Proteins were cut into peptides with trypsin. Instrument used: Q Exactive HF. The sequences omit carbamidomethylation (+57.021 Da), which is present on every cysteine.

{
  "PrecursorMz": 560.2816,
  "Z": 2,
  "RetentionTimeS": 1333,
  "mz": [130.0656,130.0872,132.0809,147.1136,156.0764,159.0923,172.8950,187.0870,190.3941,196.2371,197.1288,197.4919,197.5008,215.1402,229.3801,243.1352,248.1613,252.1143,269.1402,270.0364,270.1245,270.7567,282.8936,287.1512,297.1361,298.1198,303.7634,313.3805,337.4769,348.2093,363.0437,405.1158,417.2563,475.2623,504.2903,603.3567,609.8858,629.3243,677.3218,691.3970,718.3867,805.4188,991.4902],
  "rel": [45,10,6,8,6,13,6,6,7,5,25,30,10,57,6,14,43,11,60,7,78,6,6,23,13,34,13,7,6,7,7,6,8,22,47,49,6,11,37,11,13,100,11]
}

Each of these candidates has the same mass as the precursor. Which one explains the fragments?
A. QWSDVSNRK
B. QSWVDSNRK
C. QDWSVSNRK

A: QWSDVSNRK. Matches (b and y ions) = 7 for A, 5 for B and 5 for C.

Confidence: 0.99
Labelled peaks:
m/z 147.11: y1
m/z 417.26: y3
m/z 504.29: y4
m/z 603.36: y5
m/z 718.39: y6
m/z 805.42: y7
m/z 991.49: y8
m/z 130.09: y1-17
m/z 297.14: b2-18
m/z 298.12: b2-17
m/z 287.15: a2
m/z 159.09: imm. W